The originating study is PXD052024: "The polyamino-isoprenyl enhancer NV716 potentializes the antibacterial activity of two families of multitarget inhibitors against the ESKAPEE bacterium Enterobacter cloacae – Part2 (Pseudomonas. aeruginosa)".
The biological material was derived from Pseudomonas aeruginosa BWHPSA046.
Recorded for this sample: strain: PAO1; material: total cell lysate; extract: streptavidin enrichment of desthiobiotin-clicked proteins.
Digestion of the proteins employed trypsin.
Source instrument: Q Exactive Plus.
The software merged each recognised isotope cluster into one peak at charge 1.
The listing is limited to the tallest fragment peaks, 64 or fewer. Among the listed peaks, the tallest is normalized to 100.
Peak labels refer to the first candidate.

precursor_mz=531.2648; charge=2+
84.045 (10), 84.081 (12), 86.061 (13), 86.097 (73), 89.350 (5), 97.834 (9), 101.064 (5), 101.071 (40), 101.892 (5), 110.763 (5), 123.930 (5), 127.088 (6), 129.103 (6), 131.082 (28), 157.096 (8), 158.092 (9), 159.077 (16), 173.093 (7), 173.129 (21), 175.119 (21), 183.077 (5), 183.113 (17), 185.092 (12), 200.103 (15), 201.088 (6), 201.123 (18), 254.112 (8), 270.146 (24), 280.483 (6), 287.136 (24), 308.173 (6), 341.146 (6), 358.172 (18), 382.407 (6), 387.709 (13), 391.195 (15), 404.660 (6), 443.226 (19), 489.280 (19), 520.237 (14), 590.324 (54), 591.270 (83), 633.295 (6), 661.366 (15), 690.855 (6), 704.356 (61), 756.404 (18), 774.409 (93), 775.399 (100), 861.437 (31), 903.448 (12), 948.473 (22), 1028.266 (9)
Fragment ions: 775.399 (y7); 591.270 (y5); 86.097 (L/I immonium); 704.356 (y6); 101.071 (Q immonium); 131.082 (a2); 287.136 (b3); 175.119 (y1); 443.226 (y8-H2O++); 358.172 (b4); 159.077 (b2); 391.195 (y3); 200.103 (AQ internal); 520.237 (y4); 903.448 (y8); 84.045 (E-H2O immonium); 158.092 (y1-NH3); 173.093 (AE-CO internal); 341.146 (b4-NH3); 201.088 (AE internal); 183.077 (AE-H2O internal)
Peptide: SAQALAESER
How sure: 99%
Runners-up: n/a
Mods: none | Formula: C42H72N14O18 | Theoretical neutral mass: 1060.5149 Da | Mass error: +0.1 ppm | Protein's organism: Pseudomonas aeruginosa | Precursor neutral mass: 1060.515 Da | Termini: one end was not made by the enzyme | Order not fixed by the main ion series: S1-A2, S8-E9